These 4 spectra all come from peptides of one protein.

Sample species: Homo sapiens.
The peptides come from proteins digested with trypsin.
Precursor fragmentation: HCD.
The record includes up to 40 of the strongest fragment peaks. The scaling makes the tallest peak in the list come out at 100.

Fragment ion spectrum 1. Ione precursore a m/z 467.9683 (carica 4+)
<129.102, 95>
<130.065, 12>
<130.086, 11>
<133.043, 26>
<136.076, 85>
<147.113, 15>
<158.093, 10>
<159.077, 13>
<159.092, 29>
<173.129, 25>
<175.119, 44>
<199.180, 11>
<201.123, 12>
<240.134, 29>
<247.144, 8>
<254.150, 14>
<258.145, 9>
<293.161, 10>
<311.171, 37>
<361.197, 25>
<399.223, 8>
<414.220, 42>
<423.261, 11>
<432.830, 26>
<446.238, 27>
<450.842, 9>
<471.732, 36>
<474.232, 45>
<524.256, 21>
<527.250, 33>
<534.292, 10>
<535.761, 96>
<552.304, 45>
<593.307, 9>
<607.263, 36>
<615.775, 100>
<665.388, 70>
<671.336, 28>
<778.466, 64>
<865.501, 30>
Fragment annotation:
* 175.119 = y1 +R
* 361.197 = y2 +W
* 524.256 = y3 +Y
* 671.336 = y4 +F
* 414.220 = y5^2+ +R
* 471.732 = y6^2+ +D
* 535.761 = y7^2+ +Q
* 615.775 = y8^2+ +C[Carbamidomethyl]
* 258.145 = b2 +EK
* 158.093 = y1-NH3
* 527.250 = y7-NH3^2+
* 607.263 = y8-NH3^2+
* 240.134 = b2-H2O
* 311.171 = b3-H2O
* 474.232 = b4-H2O
* 133.043 = imm. C(cam)
* 136.076 = imm. Y
* 159.092 = imm. W
Putative peptide: EKAYFC[Carbamidomethyl]QDRFYWR (near certain, 99%)

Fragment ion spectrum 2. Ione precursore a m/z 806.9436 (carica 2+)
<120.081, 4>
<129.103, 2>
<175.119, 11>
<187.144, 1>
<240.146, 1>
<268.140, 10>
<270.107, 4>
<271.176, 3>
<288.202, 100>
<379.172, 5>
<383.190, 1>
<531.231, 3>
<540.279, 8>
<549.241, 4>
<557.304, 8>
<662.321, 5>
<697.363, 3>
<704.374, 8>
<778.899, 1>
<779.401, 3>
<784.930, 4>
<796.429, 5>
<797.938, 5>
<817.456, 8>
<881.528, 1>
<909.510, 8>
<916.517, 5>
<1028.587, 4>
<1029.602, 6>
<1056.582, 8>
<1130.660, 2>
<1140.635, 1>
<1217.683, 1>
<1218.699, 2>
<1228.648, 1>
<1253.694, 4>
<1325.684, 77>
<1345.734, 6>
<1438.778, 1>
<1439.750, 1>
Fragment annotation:
* 175.119 = y1 +R
* 288.202 = y2 +L
* 557.304 = y5 +PGD
* 704.374 = y6 +F
* 817.456 = y7 +L
* 916.517 = y8 +V
* 1029.602 = y9 +L
* 1130.660 = y10 +T
* 1217.683 = y11 +S
* 1345.734 = y12 +Q
* 268.140 = b2 +[Gln->pyro-Glu]-QR
* 697.363 = b6
* 796.429 = b7 +V
* 909.510 = b8 +L
* 1056.582 = b9 +F
* 1325.684 = b12 +PGD
* 1438.778 = b13 +L
* 271.176 = y2-NH3
* 540.279 = y5-NH3
* 379.172 = b3-NH3
* 779.401 = b7-NH3
* 240.146 = a2
* 1028.587 = a9
* 797.938 = precursor-H2O^2+
* 270.107 = internal-PGD
* 383.190 = internal-PGDL
* 120.081 = imm. F
Putative peptide: [Gln->pyro-Glu]-QRQSTLVLFPGDLR (near certain, 99%)

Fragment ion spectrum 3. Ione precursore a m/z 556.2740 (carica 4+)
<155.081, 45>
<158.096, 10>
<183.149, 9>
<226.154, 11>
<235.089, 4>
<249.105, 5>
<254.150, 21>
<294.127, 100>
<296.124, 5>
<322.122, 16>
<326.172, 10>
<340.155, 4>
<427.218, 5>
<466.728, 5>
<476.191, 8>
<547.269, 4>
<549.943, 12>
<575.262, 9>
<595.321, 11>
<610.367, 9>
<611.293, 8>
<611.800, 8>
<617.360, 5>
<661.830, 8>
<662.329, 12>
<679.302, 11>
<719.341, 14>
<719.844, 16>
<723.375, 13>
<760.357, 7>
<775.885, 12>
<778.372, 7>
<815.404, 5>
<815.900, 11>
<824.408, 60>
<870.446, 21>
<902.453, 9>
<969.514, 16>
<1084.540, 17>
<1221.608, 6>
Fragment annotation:
* 595.321 = y4
* 723.375 = y5 +Q
* 870.446 = y6 +F
* 969.514 = y7 +V
* 1084.540 = y8 +D
* 1221.608 = y9 +H
* 611.293 = y9^2+
* 661.830 = y10^2+ +T
* 719.341 = y11^2+ +D
* 775.885 = y12^2+ +L
* 824.408 = y13^2+ +P
* 549.943 = y13^3+
* 902.453 = y15^2+ +GV
* 322.122 = b2 +[Carbamyl]-MF
* 476.191 = b4 +PG
* 575.262 = b5 +V
* 427.218 = y6-NH3^2+
* 815.404 = y13-H2O^2+
* 815.900 = y13-NH3^2+
* 294.127 = a2
* 547.269 = a5
* 155.081 = internal-PG
* 254.150 = internal-PGV
* 326.172 = internal-PLD
* 679.302 = internal-PLDTHD
* 611.800 = y9^2+ isotope
* 662.329 = y10^2+ isotope
* 719.844 = y11^2+ isotope
Putative peptide: [Carbamyl]-MFPGVPLDTHDVFQYREK (near certain, 99%)

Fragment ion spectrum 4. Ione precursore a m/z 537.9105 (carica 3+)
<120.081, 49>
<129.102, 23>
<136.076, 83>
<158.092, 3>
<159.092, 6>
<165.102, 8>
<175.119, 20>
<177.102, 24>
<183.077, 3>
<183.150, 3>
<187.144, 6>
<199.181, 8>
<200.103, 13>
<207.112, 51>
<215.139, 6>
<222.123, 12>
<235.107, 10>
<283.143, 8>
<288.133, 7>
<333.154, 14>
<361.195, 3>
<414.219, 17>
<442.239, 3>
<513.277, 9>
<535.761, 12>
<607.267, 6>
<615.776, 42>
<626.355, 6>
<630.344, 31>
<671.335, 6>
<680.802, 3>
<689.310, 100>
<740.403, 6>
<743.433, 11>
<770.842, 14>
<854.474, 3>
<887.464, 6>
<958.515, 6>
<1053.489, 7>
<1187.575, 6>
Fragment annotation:
* 175.119 = y1 +R
* 361.195 = y2 +W
* 671.335 = y4 +FY
* 414.219 = y5^2+ +R
* 535.761 = y7^2+ +QD
* 615.776 = y8^2+ +C[Carbamidomethyl]
* 689.310 = y9^2+ +F
* 770.842 = y10^2+ +Y
* 235.107 = b2 +AY
* 158.092 = y1-NH3
* 1053.489 = y7-NH3
* 607.267 = y8-NH3^2+
* 680.802 = y9-NH3^2+
* 207.112 = a2
* 120.081 = imm. F
* 136.076 = imm. Y
* 159.092 = imm. W
Putative peptide: AYFC[Carbamidomethyl]QDRFYWR (near certain, 99%)

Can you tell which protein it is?
Matrix metalloproteinase-9 (MMP9, P14780).

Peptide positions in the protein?
QRQSTLVLFPGDLR (23-36), MFPGVPLDTHDVFQYREK (653-670), EKAYFCQDRFYWR (669-681), AYFCQDRFYWR (671-681).

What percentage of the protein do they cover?
43 of its 707 residues (6%).